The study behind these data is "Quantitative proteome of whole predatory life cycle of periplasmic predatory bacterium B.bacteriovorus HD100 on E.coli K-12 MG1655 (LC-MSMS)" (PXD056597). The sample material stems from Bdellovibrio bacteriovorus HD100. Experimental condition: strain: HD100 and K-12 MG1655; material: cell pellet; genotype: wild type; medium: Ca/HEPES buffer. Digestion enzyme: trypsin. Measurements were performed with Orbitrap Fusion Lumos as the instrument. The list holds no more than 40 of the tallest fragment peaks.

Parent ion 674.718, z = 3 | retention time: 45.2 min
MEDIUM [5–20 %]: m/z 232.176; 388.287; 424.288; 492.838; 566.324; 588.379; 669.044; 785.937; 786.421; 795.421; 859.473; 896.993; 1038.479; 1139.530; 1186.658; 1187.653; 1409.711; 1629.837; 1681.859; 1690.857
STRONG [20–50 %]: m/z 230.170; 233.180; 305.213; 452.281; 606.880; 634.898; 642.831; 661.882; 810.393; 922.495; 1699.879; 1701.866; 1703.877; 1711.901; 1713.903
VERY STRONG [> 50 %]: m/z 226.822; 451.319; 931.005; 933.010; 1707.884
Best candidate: (tmtpro)-FNEDNNTK(tmtpro)K(tmtpro)
Posterior probability: 99%
Mods: a TMTpro tag on the N-terminus, a TMTpro tag on K8 and a TMTpro tag on K9
Molecular formula: C70[13C]21H147N17[15N]6O27
Protein: Cis/trans isomerase (cti, Q6MMH8)
Residues: 598-606
Assigned peaks:
| m/z | ion |
|---|---|
| 305.213 | tag ion |
| 424.288 | a1 |
| 451.319 | y1 |
| 452.281 | b1 |
| 492.838 | y3++ |
| 566.324 | b2 |
| 606.880 | y5++ |
| 669.044 | precursor-NH3+++ |
| 785.937 | y8++ |
| 786.421 | b8++ |
| 810.393 | b4 |
| 1038.479 | b6 |
| 1139.530 | b7 |